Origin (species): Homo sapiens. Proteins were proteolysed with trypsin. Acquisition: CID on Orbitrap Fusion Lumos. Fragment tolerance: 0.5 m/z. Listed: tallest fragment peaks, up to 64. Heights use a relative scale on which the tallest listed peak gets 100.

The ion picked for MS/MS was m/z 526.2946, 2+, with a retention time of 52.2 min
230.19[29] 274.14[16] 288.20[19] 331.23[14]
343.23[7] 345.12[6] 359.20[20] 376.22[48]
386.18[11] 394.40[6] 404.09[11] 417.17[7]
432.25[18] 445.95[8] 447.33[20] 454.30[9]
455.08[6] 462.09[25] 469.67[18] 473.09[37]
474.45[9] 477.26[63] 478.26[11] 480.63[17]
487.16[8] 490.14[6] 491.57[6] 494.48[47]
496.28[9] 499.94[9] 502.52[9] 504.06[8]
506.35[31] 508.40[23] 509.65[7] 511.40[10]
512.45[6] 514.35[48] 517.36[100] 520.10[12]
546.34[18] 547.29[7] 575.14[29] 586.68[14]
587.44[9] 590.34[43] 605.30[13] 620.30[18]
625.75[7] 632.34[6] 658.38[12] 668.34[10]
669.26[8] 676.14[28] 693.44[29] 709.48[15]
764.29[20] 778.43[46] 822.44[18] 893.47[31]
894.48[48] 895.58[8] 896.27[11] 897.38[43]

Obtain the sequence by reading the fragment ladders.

Precursor: m/z 526.2946; charge: 2+; neutral mass: 1050.575 Da.

y-ion ladder, read starting at the C-terminus, from H2O plus a proton (19.018):
y1 376.22: +357.20 = K(+229.16)
y2 477.26: +101.04 = T
y3 590.34: +113.08 = L/I
y5 778.43: +188.09 = a mass that would fit G + M, or S + T
Intact peptide (MH+) less the final y ion: 273.15 = a mass that would fit C(+57.02) + L/I, or S + W

The b ladder begins at 1.007 (a proton) and is read from the N-terminus:
b2 274.14: +273.13 = a mass that would fit C(+57.02) + L/I, or S + W
b3 331.23: +57.09 = G
b4 462.09: +130.86 = M
b5 575.14: +113.05 = L/I
Delta (MH+ - H2O - last b): 458.43 = a mass that would fit K(+229.16) + T

Sequence with mass gaps: {273.13}GMLTK[+229.1629]. L = Leu or Ile.

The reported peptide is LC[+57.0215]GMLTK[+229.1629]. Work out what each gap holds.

Gap 273.13 -> LC[+57.0215] (273.115)
The whole peptide comes to 1050.577 Da, against 1050.575 measured.

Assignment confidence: 99%
Fragment ions:
b2	274.14
b3	331.23
y1-17	359.20
y1	376.22
b4	462.09
y6(2+)	469.67
y2	477.26
y2 M+1	478.26
prec-18(2+)	517.36
b5	575.14
y3	590.34
y5	778.43